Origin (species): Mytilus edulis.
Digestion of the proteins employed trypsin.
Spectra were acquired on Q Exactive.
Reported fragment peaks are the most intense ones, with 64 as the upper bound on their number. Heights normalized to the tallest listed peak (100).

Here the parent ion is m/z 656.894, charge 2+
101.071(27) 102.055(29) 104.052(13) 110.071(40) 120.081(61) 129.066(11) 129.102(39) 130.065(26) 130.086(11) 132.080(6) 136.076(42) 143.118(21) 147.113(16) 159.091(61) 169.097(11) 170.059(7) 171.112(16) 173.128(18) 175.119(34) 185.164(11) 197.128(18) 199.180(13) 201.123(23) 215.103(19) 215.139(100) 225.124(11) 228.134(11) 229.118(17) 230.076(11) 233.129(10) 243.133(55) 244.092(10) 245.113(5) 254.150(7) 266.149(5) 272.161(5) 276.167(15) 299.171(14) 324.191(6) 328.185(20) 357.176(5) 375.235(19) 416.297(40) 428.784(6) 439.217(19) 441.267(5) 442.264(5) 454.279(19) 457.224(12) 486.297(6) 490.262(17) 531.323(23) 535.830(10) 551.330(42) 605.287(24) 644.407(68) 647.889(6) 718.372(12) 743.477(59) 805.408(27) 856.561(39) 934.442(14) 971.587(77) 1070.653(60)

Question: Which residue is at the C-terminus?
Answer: It is arginine (R).

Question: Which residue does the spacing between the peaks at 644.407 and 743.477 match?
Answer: The separation is 99.070, consistent with valine (V) at residue mass 99.068.

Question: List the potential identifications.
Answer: EIVDLVLDKIR (99%)

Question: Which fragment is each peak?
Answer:
| m/z | ion |
|---|---|
| 215.139 | a2 |
| 971.587 | y8 |
| 644.407 | y5 |
| 1070.653 | y9 |
| 743.477 | y6 |
| 243.133 | b2 |
| 416.297 | y3 |
| 856.561 | y7 |
| 175.119 | y1 |
| 102.055 | a1 |
| 201.123 | internal DL-CO |
| 531.323 | y4 |
| 328.185 | internal IVD |
| 215.103 | internal VD |
| 439.217 | b4-H2O |
| 229.118 | internal DL |
| 457.224 | b4 |
| 225.124 | b2-H2O |
| 535.830 | y9²⁺ |
| 324.191 | b3-H2O |
| 428.784 | y7²⁺ |
| 486.297 | y8²⁺ |
| 647.889 | parent-H2O²⁺ |
| 441.267 | internal IVDL |

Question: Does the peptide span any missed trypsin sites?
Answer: No cut occurred after K9, so the count is 1.

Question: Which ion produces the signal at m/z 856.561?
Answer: m/z 856.561, ion y7, the last 7 residues (LVLDKIR), charge 1+.